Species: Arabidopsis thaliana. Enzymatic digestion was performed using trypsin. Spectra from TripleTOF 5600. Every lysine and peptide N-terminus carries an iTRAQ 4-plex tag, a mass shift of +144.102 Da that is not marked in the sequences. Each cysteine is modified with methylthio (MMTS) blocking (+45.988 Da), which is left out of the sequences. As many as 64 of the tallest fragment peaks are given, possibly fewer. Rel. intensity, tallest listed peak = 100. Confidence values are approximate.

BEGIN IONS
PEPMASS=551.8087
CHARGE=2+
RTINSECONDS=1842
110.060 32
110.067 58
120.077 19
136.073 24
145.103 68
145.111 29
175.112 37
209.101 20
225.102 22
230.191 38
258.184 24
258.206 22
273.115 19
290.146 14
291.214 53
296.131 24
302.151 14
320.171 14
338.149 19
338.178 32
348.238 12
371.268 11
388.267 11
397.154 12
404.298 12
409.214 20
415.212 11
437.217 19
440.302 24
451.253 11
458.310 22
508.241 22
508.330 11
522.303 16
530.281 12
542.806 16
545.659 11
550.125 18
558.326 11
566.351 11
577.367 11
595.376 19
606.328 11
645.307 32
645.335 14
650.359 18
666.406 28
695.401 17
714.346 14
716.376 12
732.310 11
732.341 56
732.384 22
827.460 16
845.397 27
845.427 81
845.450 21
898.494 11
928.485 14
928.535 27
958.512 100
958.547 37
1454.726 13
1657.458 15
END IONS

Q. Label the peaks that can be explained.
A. y2 at 290.146, y3 at 437.217, y5 at 645.307, y6 at 732.341, y7 at 845.427, b3 at 458.310, b4 at 595.376, b5 at 666.406, y2-NH3 at 273.115, b3-H2O at 440.302, b4-H2O at 577.367, precursor-H2O^2 at 542.806, whole tag at 145.111

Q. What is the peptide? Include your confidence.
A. ILSHAFDR
Match probability: 99%

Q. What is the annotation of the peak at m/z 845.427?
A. The peak at m/z 845.427 comes from y7, that is, the last 7 residues (LSHAFDR), charge 1+.

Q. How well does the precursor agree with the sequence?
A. The error is -2.2 ppm, given a calculated m/z of 551.8099.